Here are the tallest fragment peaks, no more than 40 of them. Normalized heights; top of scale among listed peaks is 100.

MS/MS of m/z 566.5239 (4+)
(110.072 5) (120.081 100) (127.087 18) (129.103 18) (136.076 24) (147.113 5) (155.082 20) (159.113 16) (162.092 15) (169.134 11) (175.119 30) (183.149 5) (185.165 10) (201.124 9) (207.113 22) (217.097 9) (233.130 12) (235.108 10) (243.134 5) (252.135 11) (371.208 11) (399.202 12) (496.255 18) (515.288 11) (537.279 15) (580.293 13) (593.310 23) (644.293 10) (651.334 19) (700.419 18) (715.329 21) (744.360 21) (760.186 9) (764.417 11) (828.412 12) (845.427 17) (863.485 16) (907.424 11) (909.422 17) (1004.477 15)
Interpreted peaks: 175.119 is y1 +R, 644.293 is y5, 715.329 is y6 +A, 828.412 is y7 +L, 235.108 is b2 +FS, 580.293 is y5-CH4SO, 651.334 is y6-CH4SO, 764.417 is y7-CH4SO, 863.485 is y8-CH4SO, 217.097 is b2-H2O, 207.113 is a2, 110.072 is immonium H, 120.081 is immonium F
Sequence: FSVLNSQHM[Oxidation]FEVLAAM[Oxidation]NHR, 0.90
Modifications: oxidation on M9 and oxidation on M16
Chemical formula: C98H151N29O29S2
Mass error: -0.4 ppm
Matched intensity: 42%
Backbone bonds with an ion: 5 of 18
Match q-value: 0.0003
From protein: FAST kinase domain-containing protein 2, mitochondrial (FASTKD2, Q9NYY8)
Residues: 340-358
Protein's organism: Homo sapiens
Order taken from the database: F1-S2, V3-V12, A15-H18
Likely interfering peptide: GPPFPPPPPGAM[Oxidation]FGASR [z=3] - 155.082 is b2, 252.135 is b3, 399.202 is b4, 496.255 is b5, 537.279 is y5, 593.310 is b6, 909.422 is y9

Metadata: Experimental condition: material: SDS-PAGE gel band of immunoprecipitate; treatment: immunoprecipitation with monoclonal antibody; extract: antibody pull-down, in-gel digest. Digest: trypsin. Fragmentation used: HCD.